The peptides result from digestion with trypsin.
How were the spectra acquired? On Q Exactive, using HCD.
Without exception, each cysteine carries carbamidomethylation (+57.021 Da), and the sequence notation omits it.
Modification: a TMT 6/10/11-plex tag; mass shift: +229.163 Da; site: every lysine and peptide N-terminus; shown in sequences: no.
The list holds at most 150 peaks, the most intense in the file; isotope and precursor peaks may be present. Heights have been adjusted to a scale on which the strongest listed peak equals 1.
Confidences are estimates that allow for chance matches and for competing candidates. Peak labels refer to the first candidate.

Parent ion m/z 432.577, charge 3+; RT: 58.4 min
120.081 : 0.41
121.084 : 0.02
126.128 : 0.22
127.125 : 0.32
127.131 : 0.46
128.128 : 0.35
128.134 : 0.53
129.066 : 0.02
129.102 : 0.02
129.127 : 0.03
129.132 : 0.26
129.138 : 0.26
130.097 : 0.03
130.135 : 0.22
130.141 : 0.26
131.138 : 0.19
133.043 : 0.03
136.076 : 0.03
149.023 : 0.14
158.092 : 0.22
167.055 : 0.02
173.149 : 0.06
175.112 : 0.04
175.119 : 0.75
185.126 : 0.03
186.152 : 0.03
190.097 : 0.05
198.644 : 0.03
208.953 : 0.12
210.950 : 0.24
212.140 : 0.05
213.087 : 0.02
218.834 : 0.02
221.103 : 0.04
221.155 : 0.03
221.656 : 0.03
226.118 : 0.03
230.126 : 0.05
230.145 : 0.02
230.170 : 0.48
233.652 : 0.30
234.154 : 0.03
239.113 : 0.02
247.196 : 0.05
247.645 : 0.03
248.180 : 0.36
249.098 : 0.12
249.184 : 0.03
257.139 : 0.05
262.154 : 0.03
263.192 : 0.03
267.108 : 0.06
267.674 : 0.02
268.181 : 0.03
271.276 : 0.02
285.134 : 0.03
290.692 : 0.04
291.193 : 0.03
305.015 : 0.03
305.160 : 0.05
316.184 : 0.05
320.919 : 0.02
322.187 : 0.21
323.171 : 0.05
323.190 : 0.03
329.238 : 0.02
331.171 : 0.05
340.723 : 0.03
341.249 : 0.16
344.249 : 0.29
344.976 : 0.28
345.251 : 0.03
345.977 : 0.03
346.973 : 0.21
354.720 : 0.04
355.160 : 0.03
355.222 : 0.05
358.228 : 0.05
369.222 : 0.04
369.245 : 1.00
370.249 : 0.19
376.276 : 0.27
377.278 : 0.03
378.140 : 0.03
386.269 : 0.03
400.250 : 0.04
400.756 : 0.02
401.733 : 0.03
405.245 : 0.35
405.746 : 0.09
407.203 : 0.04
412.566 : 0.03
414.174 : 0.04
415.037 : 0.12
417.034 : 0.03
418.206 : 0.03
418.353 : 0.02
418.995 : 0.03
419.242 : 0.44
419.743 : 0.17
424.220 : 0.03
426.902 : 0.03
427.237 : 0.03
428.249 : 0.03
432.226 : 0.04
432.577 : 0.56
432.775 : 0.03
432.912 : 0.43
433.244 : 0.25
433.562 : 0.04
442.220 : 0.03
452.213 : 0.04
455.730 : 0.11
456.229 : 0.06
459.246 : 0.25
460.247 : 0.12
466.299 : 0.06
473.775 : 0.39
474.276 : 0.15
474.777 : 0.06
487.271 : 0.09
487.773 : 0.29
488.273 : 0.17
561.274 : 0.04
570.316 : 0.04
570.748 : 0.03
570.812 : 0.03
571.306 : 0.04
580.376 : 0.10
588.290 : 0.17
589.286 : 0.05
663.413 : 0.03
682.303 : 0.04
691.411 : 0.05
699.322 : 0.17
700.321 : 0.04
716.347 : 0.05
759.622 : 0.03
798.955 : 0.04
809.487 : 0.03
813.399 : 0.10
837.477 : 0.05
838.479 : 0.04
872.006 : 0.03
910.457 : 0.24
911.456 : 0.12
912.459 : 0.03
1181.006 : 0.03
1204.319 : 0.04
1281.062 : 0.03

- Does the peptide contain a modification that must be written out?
  The answer is no.

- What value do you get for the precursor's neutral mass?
  M = (m/z − 1.00728) × 3 = 1294.709 Da.

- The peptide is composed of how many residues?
  Its length is 8 residues.

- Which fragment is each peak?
  175.119	y1
322.187	y2
459.246	y3
230.126	y3^2+
588.290	y4
716.347	y5
813.399	y6
407.203	y6^2+
910.457	y7
455.730	y7^2+
386.269	b1
580.376	b3
290.692	b3^2+
354.720	b4^2+
837.477	b5
419.242	b5^2+
487.773	b6^2+
158.092	y1-17
305.160	y2-17
442.220	y3-17
699.322	y5-17
466.299	b2-17
233.652	b2-17^2+
691.411	b4-17
809.487	a5
426.902	parent-17^3+
432.577	parent^3+
323.171	internal PPQ
355.160	internal PQE
414.174	internal EHF
452.213	internal PPQE
120.081	immonium F
230.170	tag ion
126.128	reporter ion
127.125	reporter ion
127.131	reporter ion
128.128	reporter ion
128.134	reporter ion
129.127	reporter ion
129.132	reporter ion
129.138	reporter ion
130.135	reporter ion
130.141	reporter ion
131.138	reporter ion
121.084	immonium F isotope
234.154	b2-17^2+ isotope
291.193	b3^2+ isotope
323.190	y2 isotope
419.743	b5^2+ isotope
427.237	parent-17^3+ isotope
432.912	parent^3+ isotope
433.244	parent^3+ 2nd isotope
456.229	y7^2+ isotope
460.247	y3 isotope
488.273	b6^2+ isotope
700.321	y5-17 isotope
838.479	b5 isotope
911.456	y7 isotope
912.459	y7 2nd isotope

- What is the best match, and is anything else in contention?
  RPPQEHFR
Conf.: almost certain, 99%

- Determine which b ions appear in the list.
  b1, b3, b4, b5 and b6.

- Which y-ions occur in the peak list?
  y1, y2, y3, y4, y5, y6 and y7.